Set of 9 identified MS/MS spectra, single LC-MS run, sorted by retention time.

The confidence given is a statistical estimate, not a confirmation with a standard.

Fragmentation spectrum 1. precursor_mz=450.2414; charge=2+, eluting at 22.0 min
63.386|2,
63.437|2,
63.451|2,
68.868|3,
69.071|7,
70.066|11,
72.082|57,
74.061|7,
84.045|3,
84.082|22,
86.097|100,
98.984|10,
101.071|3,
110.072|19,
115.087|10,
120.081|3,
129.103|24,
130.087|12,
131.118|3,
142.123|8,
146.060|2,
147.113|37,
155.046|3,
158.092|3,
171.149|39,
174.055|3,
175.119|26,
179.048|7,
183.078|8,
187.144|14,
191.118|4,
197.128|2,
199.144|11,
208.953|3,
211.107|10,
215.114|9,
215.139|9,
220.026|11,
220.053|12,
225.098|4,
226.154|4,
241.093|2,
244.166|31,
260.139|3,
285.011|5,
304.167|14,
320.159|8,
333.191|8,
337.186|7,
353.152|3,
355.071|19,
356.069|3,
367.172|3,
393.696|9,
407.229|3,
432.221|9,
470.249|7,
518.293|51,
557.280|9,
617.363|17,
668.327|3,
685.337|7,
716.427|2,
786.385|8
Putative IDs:
1. ITQSHWK 99%
Explained intensity: 40% | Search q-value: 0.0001 | Order not fixed by the main ion series: none
Ion assignments:
| m/z | ion |
|---|---|
| 74.061 | imm T |
| 84.045 | imm Q-NH3 |
| 84.082 | imm K-NH3 |
| 86.097 | imm L/I |
| 101.071 | imm Q |
| 110.072 | imm H |
| 129.103 | y1-H2O |
| 130.087 | y1-NH3 |
| 147.113 | y1 |
| 187.144 | a2 |
| 197.128 | b2-H2O |
| 215.139 | b2 |
| 333.191 | y2 |
| 393.696 | y6^2 |
| 470.249 | y3 |
| 557.280 | y4 |
| 685.337 | y5 |
| 786.385 | y6 |

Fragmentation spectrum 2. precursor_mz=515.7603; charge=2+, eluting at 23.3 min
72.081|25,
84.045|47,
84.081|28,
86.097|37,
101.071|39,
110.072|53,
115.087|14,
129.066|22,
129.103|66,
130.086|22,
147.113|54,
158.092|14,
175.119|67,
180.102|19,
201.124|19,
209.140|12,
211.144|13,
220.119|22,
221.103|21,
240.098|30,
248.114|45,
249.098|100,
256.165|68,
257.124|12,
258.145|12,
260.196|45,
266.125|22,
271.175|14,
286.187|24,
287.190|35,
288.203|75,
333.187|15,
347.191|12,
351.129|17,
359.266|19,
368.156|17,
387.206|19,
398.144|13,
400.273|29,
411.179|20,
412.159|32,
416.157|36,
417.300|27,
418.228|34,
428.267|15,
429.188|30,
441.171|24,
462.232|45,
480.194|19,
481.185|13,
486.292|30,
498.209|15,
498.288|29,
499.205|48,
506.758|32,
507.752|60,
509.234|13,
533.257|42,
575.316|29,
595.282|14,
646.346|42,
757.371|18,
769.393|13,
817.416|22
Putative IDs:
1. QQQLDAAEK 99%
Explained intensity: 29% | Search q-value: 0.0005 | Order not fixed by the main ion series: A7-E8
Ion assignments:
| m/z | ion |
|---|---|
| 84.045 | imm E-H2O |
| 84.081 | imm K-NH3 |
| 86.097 | imm L/I |
| 101.071 | a1 |
| 129.103 | y1-H2O |
| 130.086 | y1-NH3 |
| 147.113 | y1 |
| 240.098 | b2-NH3 |
| 257.124 | b2 |
| 258.145 | y2-H2O |
| 347.191 | y3 |
| 368.156 | b3-NH3 |
| 418.228 | y4 |
| 506.758 | precursor-H2O^2 |
| 533.257 | y5 |
| 595.282 | b5-H2O |
| 646.346 | y6 |
| 757.371 | y7-NH3 |

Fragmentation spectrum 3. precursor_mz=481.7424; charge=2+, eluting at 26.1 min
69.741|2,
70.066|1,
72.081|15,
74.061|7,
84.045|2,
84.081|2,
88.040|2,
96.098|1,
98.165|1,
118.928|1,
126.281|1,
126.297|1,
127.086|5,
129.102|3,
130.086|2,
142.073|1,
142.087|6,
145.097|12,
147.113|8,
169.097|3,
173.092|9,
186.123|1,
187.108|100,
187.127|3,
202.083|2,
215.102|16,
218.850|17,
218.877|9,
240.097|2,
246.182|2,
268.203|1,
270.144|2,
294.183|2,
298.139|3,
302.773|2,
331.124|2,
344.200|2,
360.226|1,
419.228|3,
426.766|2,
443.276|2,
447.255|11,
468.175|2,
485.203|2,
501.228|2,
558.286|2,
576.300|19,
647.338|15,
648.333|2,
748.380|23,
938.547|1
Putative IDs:
1. DVTAESNVK 99%
Explained intensity: 76% | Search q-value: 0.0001 | Order not fixed by the main ion series: D1-V2
Ion assignments:
| m/z | ion |
|---|---|
| 72.081 | imm V |
| 74.061 | imm T |
| 84.045 | imm E-H2O |
| 84.081 | imm K-NH3 |
| 88.040 | a1 |
| 129.102 | y1-H2O |
| 130.086 | y1-NH3 |
| 145.097 | internal TA-CO |
| 147.113 | y1 |
| 173.092 | internal TA |
| 187.108 | a2 |
| 202.083 | internal SN |
| 215.102 | b2 |
| 246.182 | y2 |
| 298.139 | b3-H2O |
| 331.124 | internal ESN |
| 360.226 | y3 |
| 447.255 | y4 |
| 558.286 | y5-H2O |
| 576.300 | y5 |
| 647.338 | y6 |
| 748.380 | y7 |

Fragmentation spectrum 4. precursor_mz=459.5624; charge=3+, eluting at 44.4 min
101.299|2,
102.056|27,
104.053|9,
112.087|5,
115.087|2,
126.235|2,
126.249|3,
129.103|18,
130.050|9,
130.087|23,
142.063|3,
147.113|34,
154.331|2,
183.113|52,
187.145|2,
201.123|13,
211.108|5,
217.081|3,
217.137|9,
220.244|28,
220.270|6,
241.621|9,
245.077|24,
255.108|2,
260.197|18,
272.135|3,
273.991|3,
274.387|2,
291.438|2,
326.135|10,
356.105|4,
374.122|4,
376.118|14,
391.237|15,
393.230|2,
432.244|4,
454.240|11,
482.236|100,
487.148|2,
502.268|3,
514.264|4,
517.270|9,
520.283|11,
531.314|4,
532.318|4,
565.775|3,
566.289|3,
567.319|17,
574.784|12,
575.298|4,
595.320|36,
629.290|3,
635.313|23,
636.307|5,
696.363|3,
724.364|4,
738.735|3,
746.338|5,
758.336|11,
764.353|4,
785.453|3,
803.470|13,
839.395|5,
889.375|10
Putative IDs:
1. EVDRLEDEMIK 99%
Explained intensity: 66% | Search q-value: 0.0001 | Order not fixed by the main ion series: E1-V2, R4-L5
Ion assignments:
| m/z | ion |
|---|---|
| 102.056 | a1 |
| 104.053 | imm M |
| 112.087 | imm R-NH3 |
| 129.103 | y1-H2O |
| 130.087 | y1-NH3 |
| 147.113 | y1 |
| 201.123 | a2 |
| 211.108 | b2-H2O |
| 217.081 | internal ED-CO |
| 241.621 | b4-H2O^2 |
| 245.077 | internal ED |
| 260.197 | y2 |
| 272.135 | internal DR |
| 326.135 | b3-H2O |
| 374.122 | internal EDE |
| 376.118 | internal DEM |
| 391.237 | y3 |
| 482.236 | b4-H2O |
| 502.268 | y4-H2O |
| 514.264 | internal DRLE |
| 517.270 | y8^2 |
| 520.283 | y4 |
| 565.775 | y9-H2O^2 |
| 574.784 | y9^2 |
| 595.320 | b5-H2O |
| 635.313 | y5 |
| 724.364 | b6-H2O |
| 746.338 | y6-H2O |
| 764.353 | y6 |
| 839.395 | b7-H2O |

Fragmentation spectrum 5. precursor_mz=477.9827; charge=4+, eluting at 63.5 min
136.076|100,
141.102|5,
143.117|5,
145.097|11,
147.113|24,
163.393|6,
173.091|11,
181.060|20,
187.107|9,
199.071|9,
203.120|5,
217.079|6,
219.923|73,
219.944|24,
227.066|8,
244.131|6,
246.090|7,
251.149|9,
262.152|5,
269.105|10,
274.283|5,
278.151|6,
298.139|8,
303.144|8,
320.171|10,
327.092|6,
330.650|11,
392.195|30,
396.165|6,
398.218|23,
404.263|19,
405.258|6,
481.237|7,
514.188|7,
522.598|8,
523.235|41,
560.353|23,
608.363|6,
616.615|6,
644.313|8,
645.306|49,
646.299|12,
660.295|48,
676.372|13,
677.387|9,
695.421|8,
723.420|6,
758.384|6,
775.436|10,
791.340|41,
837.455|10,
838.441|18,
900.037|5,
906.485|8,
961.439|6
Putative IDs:
1. EDVYRITAAVMHMGGMK 99%
Explained intensity: 47% | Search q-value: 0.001 | Order not fixed by the main ion series: E1-V3, Y4-A8, A9-V10
Ion assignments:
| m/z | ion |
|---|---|
| 136.076 | imm Y |
| 145.097 | internal TA-CO |
| 147.113 | y1 |
| 173.091 | internal TA |
| 217.079 | a2 |
| 227.066 | b2-H2O |
| 244.131 | internal TAA |
| 246.090 | internal MGG |
| 269.105 | internal MH |
| 278.151 | y2 |
| 320.171 | internal YR |
| 330.650 | y6^2 |
| 392.195 | y4 |
| 396.165 | y7^2 |
| 522.598 | y14^3 |
| 523.235 | y5 |
| 660.295 | y6 |
| 758.384 | b6-H2O |
| 791.340 | y7 |
| 961.439 | y9 |

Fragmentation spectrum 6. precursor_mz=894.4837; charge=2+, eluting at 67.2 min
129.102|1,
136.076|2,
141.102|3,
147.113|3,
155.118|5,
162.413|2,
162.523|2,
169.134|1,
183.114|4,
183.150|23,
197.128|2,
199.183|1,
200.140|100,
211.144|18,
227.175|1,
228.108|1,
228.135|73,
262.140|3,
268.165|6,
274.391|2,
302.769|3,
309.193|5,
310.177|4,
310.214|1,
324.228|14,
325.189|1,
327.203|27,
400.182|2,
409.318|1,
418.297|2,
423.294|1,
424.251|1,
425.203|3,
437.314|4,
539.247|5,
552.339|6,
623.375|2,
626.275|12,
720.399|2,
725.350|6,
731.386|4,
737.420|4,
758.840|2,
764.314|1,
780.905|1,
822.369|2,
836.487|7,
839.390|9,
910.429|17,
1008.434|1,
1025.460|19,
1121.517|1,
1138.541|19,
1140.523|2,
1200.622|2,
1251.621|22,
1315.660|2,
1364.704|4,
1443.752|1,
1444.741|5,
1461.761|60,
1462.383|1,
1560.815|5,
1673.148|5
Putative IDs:
1. NIVPILLDANVSNYDK 99%
Explained intensity: 89% | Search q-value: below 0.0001 | Order not fixed by the main ion series: N1-I2
Ion assignments:
| m/z | ion |
|---|---|
| 129.102 | y1-H2O |
| 136.076 | imm Y |
| 147.113 | y1 |
| 169.134 | internal VP-CO |
| 183.150 | internal PI-CO |
| 197.128 | internal VP |
| 199.183 | internal IL-CO |
| 200.140 | a2 |
| 211.144 | internal PI |
| 227.175 | internal IL |
| 228.135 | b2 |
| 262.140 | y2 |
| 309.193 | b3-H2O |
| 310.177 | b3-NH3 |
| 310.214 | internal IVP |
| 324.228 | internal PIL |
| 327.203 | b3 |
| 400.182 | internal DANV |
| 423.294 | internal IVPI |
| 424.251 | b4 |
| 425.203 | y3 |
| 437.314 | internal PILL |
| 539.247 | y4 |
| 552.339 | internal PILLD |
| 623.375 | internal PILLDA |
| 626.275 | y5 |
| 725.350 | y6 |
| 731.386 | y13^2 |
| 822.369 | y7-NH3 |
| 839.390 | y7 |
| 910.429 | y8 |
| 1008.434 | y9-NH3 |
| 1025.460 | y9 |
| 1121.517 | y10-NH3 |
| 1138.541 | y10 |
| 1251.621 | y11 |
| 1364.704 | y12 |
| 1443.752 | y13-H2O |
| 1444.741 | y13-NH3 |
| 1461.761 | y13 |
| 1560.815 | y14 |

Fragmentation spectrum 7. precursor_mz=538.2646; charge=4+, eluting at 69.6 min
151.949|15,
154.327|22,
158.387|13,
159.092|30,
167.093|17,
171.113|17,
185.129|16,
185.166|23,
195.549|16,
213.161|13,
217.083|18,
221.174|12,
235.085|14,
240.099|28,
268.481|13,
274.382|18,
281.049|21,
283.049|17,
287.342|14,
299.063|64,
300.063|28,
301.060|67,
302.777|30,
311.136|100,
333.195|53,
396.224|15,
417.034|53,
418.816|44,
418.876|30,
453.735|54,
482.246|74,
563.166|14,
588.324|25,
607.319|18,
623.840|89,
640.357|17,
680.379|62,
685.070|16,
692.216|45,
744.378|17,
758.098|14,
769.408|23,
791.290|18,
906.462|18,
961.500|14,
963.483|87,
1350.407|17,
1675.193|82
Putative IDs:
1. GC[Carbamidomethyl]TDEEVLAVLGHELGHWK 99%
Explained intensity: 39% | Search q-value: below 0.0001 | Order not fixed by the main ion series: G1-E6, V10-L11, L15-H17, W18-K19
Ion assignments:
| m/z | ion |
|---|---|
| 159.092 | imm W |
| 333.195 | y2 |
| 453.735 | y7^2 |
| 482.246 | y8^2 |
| 588.324 | y10^2 |
| 623.840 | y11^2 |
| 640.357 | y5 |
| 680.379 | y12^2 |
| 692.216 | b6 |
| 769.408 | y6 |
| 791.290 | b7 |
| 906.462 | y7 |
| 963.483 | y8 |

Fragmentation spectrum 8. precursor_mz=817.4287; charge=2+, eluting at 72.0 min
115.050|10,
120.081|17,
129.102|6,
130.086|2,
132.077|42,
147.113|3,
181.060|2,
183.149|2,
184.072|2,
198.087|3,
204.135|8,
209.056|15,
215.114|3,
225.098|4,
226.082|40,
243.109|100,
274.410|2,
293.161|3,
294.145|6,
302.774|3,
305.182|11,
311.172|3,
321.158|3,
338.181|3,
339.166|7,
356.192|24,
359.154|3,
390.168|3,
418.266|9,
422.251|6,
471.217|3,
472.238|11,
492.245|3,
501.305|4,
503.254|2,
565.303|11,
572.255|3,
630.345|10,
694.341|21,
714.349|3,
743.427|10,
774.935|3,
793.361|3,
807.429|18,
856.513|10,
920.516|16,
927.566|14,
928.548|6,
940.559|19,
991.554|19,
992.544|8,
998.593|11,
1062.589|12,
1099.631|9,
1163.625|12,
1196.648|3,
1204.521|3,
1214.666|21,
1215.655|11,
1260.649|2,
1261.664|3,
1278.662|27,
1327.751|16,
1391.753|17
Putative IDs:
1. NQIDTAALIEM[Oxidation]LTGK 99%
Explained intensity: 70% | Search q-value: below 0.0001 | Order not fixed by the main ion series: N1-Q2
Ion assignments:
| m/z | ion |
|---|---|
| 129.102 | y1-H2O |
| 130.086 | y1-NH3 |
| 147.113 | y1 |
| 204.135 | y2 |
| 215.114 | a2 |
| 225.098 | b2-H2O |
| 226.082 | b2-NH3 |
| 243.109 | b2 |
| 305.182 | y3 |
| 338.181 | b3-H2O |
| 339.166 | b3-NH3 |
| 356.192 | b3 |
| 359.154 | internal DTAA |
| 390.168 | internal IEM[Oxidation] |
| 418.266 | y4 |
| 471.217 | b4 |
| 501.305 | y5-CH4SO |
| 503.254 | internal LIEM[Oxidation] |
| 565.303 | y5 |
| 630.345 | y6-CH4SO |
| 694.341 | y6 |
| 714.349 | b7 |
| 743.427 | y7-CH4SO |
| 807.429 | y7 |
| 856.513 | y8-CH4SO |
| 920.516 | y8 |
| 991.554 | y9 |
| 998.593 | y10-CH4SO |
| 1062.589 | y10 |
| 1099.631 | y11-CH4SO |
| 1163.625 | y11 |
| 1214.666 | y12-CH4SO |
| 1260.649 | y12-H2O |
| 1278.662 | y12 |
| 1327.751 | y13-CH4SO |
| 1391.753 | y13 |

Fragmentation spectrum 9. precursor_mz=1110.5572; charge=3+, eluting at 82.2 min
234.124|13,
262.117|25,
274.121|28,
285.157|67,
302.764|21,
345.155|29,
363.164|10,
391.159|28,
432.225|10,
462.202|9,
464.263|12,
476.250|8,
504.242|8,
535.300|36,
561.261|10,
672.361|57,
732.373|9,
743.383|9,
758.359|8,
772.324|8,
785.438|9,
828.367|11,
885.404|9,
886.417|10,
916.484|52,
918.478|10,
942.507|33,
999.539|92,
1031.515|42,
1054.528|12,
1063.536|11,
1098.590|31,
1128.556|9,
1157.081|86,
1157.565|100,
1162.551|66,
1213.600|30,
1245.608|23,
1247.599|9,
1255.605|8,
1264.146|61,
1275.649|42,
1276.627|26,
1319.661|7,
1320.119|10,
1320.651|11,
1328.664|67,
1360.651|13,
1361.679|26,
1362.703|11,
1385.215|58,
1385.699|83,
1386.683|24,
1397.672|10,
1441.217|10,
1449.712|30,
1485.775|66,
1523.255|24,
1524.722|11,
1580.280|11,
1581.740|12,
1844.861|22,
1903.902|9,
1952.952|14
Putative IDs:
1. AVNFELETLGMRPEQEPILMDMIHAAAFR 99%
Explained intensity: 60% | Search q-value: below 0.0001 | Order not fixed by the main ion series: A1-V2, M11-R12, P13-E16, P17-I18, A26-R29
Ion assignments:
| m/z | ion |
|---|---|
| 234.124 | internal NF-CO |
| 262.117 | internal NF |
| 285.157 | b3 |
| 391.159 | internal NFE |
| 432.225 | b4 |
| 464.263 | y4 |
| 535.300 | y5 |
| 561.261 | b5 |
| 672.361 | y6 |
| 743.383 | y13^2 |
| 785.438 | y7 |
| 886.417 | b8-H2O |
| 916.484 | y8 |
| 1031.515 | y9 |
| 1054.528 | y18-NH3^2 |
| 1128.556 | y19^2 |
| 1157.081 | y20^2 |
| 1162.551 | y10 |
| 1213.600 | y21^2 |
| 1255.605 | y22-NH3^2 |
| 1264.146 | y22^2 |
| 1275.649 | y11 |
| 1319.661 | y23-H2O^2 |
| 1320.119 | y23-NH3^2 |
| 1320.651 | b23-H2O^2 |
| 1328.664 | y23^2 |
| 1361.679 | b12 |
| 1385.215 | y24^2 |
| 1441.217 | y25-NH3^2 |
| 1449.712 | y25^2 |
| 1485.775 | y13 |
| 1523.255 | y26^2 |
| 1580.280 | y27^2 |
| 1844.861 | b16 |

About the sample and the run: The biological source of the sample is Drosophila melanogaster. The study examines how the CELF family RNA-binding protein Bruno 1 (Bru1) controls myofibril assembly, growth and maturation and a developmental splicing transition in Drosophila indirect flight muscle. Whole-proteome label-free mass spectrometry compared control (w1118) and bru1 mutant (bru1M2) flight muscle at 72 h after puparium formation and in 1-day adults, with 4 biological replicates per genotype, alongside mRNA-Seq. Experimental condition: material: flight muscle. enzyme=trypsin. Which instrument and fragmentation? Q Exactive HF and HCD.